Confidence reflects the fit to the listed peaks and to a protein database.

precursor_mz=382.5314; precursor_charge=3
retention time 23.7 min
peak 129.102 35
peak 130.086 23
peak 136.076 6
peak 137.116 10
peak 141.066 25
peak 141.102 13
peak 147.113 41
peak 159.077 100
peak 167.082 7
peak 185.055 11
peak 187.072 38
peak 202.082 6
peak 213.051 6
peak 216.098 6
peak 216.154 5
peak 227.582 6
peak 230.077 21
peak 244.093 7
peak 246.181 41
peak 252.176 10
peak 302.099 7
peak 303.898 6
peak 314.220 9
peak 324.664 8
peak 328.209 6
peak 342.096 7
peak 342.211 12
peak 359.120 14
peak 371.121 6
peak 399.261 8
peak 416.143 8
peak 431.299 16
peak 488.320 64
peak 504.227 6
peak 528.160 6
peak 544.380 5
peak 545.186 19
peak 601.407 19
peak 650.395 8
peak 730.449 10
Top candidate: DADNELK(gg)VK
Probability correct: 0.99
Bonds covered: 7 of 8
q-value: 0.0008
From protein: Metal transporter CNNM4 (CNNM4, Q6P4Q7)
Protein positions: 537-545
Measured neutral mass: 1144.572 Da
Order not fixed by the main ion series: D1-A2
Interpreted peaks: y1-H2O = 129.102 | y1-NH3 = 130.086 | y1 = 147.113 | a2 = 159.077 | b2 = 187.072 | DN-CO internal = 202.082 | NE-CO internal = 216.098 | DN internal = 230.077 | NE internal = 244.093 | y2 = 246.181 | b3 = 302.099 | DNE internal = 359.120 | b4 = 416.143 | y3 = 488.320 | b5-NH3 = 528.160 | b5 = 545.186 | y4 = 601.407 | y5 = 730.449

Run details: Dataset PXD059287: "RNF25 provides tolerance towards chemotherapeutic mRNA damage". The analysed material came from Homo sapiens. SILAC HAP1 lysates (RIPA, 500 mM NaCl, sonication) pooled 1:1:1, acetone precipitated, trypsin digested; diGly antibody or TiO2 enrichment, SCX fractionation, StageTips; nanoLC C18 55 cm, DDA top15 HCD on Orbitrap. Sample details: strain: HAP1; material: cells; dose: 5 µM; time: 4 hours; extract: diGly (ubiquitin remnant) peptide enrichment. The enzyme used for digestion was trypsin. Fragmentation was carried out by HCD, with Q Exactive Plus as the instrument.